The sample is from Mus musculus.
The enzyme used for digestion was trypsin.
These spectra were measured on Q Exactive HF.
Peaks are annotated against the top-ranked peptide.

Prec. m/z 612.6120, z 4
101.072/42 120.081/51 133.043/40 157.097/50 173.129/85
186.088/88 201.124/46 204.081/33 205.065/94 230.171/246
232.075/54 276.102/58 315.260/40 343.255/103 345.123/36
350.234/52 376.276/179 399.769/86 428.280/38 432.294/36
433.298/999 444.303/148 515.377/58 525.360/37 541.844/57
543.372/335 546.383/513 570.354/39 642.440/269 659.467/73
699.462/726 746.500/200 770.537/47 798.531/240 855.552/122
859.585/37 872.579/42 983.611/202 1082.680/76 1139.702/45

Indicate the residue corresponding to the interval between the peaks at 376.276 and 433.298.
The step is 57.022; glycine (G) has residue mass 57.021 and matches it.

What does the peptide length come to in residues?
Residue count: 20.

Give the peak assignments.
101.072 is immonium Q | 133.043 is immonium C(cam) | 157.097 is VG internal | 173.129 is TV-28 internal | 186.088 is GQ internal | 201.124 is TV internal | 204.081 is AC(cam)-28 internal | 205.065 is GM(ox) internal | 230.171 is tag ion | 232.075 is AC(cam) internal | 276.102 is GM(ox)A internal | 315.260 is a1 | 343.255 is b1 | 376.276 is y1 | 433.298 is y2 | 444.303 is b2 | 515.377 is a3 | 525.360 is b3-18 | 543.372 is b3 | 546.383 is y3 | 642.440 is b4 | 659.467 is y4 | 699.462 is b5 | 746.500 is y5 | 770.537 is a6 | 798.531 is b6 | 855.552 is b7 | 859.585 is y6 | 983.611 is b8 | 1082.680 is b9 | 1139.702 is b10

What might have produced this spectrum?
(tmt)-ITVVGVGQVGM(ox)AC(cam)AISILGK(tmt)
Chance of being right: 0.99